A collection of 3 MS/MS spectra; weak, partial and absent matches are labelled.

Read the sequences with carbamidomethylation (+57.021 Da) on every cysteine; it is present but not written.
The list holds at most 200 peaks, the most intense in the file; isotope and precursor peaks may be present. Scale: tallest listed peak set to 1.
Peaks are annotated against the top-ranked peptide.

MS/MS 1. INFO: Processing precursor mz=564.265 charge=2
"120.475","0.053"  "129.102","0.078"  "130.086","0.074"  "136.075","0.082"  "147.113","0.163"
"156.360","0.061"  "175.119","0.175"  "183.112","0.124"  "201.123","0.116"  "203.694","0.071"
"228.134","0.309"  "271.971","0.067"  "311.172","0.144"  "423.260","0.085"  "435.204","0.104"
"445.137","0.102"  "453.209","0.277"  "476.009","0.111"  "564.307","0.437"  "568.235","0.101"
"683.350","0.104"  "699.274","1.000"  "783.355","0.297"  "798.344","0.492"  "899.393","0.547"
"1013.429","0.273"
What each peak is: y(1) +R 175.119; y(3) +YD 453.209; y(4) +D 568.235; y(5) +M 699.274; y(6) +V 798.344; y(7) +T 899.393; y(8) +N 1013.429; b(2) +LN 228.134; b(3)-H2O 311.172; int. TV-H2O 183.112; int. TV 201.123; Y immonium 136.075
Best match: LNTVMDYDR via the M+1 peak (near certain)
Molecular formula: C47H75N13O17S | Calculated mass: 1125.5125 Da | Order not fixed by the main ion series: Y7-D8

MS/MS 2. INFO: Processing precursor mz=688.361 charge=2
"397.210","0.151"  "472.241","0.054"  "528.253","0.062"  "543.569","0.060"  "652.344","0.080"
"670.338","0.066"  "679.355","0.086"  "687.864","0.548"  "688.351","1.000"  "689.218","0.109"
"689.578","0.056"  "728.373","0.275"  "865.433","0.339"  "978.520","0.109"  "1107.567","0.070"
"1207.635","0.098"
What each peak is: y(4) 528.253; y(6) +TV 728.373; y(7) +H 865.433; y(8) +L 978.520; y(9) +E 1107.567; y(11)²⁺ +PV 652.344; b(4) 397.210; p-NH3²⁺ 679.355; p²⁺ 687.864
Best match: APVELHTVHSER via the M+1 peak (near certain)
Molecular formula: C59H95N19O19 | Calculated mass: 1373.7052 Da | Order not fixed by the main ion series: P2-V3, T7-V8, H9-R12

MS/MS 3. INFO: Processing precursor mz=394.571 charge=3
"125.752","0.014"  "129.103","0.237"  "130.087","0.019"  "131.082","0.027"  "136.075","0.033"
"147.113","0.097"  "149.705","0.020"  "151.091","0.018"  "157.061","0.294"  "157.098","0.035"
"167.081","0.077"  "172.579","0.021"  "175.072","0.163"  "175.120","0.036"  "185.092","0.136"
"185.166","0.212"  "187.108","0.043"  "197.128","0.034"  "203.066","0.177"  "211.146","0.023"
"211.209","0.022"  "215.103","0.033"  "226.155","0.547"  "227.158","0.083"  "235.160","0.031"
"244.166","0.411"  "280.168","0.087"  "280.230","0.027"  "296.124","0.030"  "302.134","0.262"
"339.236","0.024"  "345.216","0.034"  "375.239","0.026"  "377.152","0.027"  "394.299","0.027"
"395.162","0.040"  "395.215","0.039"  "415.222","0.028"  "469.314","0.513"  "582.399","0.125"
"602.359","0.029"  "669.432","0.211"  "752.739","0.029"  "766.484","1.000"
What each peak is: y(1) +K 147.113; y(2) +P 244.166; y(4) +PK 469.314; y(4)²⁺ 235.160; y(5) +I 582.399; y(6) +S 669.432; y(7) +P 766.484; b(2) +SD 203.066; b(3) +V 302.134; b(4) +I 415.222; y(1)-H2O 129.103; y(1)-NH3 130.087; y(2)-H2O 226.155; a(2) 175.072; int. PS-CO 157.098; int. PS-H2O 167.081; int. PS 185.092; int. DV-CO 187.108; int. IP 211.146; int. DV 215.103; y(2)-H2O isotope 227.158
Best match: SDVIPSIPKPK via the M+1 peak (toss-up); SDVIPSLPKPK via the M+1 peak (toss-up)

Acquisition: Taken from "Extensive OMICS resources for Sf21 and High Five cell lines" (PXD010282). The study covers Spodoptera frugiperda and Trichoplusia ni. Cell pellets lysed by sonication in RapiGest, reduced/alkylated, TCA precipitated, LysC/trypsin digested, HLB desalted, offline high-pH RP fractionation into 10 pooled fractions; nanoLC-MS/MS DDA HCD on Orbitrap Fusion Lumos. The proteins underwent trypsin digestion. The peak lists were processed by MaxQuant, which moves fragments of known charge to their 1+ m/z.